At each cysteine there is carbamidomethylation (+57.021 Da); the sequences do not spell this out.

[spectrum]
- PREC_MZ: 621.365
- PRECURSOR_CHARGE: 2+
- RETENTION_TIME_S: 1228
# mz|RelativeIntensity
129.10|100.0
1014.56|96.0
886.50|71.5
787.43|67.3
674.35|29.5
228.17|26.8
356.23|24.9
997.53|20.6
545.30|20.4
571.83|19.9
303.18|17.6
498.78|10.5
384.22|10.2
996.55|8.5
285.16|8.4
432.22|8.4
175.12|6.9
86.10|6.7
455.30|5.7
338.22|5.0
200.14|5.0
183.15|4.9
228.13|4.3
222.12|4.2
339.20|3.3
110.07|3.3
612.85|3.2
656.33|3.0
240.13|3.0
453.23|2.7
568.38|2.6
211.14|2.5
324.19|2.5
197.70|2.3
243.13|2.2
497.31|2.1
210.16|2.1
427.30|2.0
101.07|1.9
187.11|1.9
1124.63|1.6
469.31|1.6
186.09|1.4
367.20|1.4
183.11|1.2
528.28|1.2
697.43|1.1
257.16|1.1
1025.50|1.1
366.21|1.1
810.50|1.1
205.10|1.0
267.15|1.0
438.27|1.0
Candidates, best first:
#1 VKQVLEIEQR	0.99
PTMs: none
Formula: C54H96N16O17
Calculated mass: 1240.7139 Da
Share of listed intensity explained: 76%
Backbone bonds with an ion: 9 of 9
Order not fixed by the main ion series: none
Assignments: 175.12 = y1 +R | 303.18 = y2 +Q | 432.22 = y3 +E | 545.30 = y4 +I | 674.35 = y5 +E | 787.43 = y6 +L | 886.50 = y7 +V | 1014.56 = y8 +Q | 571.83 = y9++ +K | 228.17 = b2 +VK | 356.23 = b3 +Q | 455.30 = b4 +V | 568.38 = b5 +L | 697.43 = b6 +E | 528.28 = y4-NH3 | 656.33 = y5-H2O | 996.55 = y8-H2O | 997.53 = y8-NH3 | 498.78 = y8-H2O++ | 210.16 = b2-H2O | 211.14 = b2-NH3 | 338.22 = b3-H2O | 339.20 = b3-NH3 | 438.27 = b4-NH3 | 427.30 = a4 | 612.85 = prec-NH3++ | 200.14 = internal-QV-CO | 228.13 = internal-QV | 243.13 = internal-LE | 257.16 = internal-KQ | 469.31 = internal-KQVL | 86.10 = imm(L/I) | 101.07 = imm(Q)

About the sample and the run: Sample source (organism): Sordaria macrospora. Sample conditions: strain: R19027 (wild type); genotype: wild type; genome: PRJNA391581; material: mycelium; time: 7 days; medium: BMM liquid medium; method: trypsin digestion, pH 8. The proteins underwent trypsin digestion.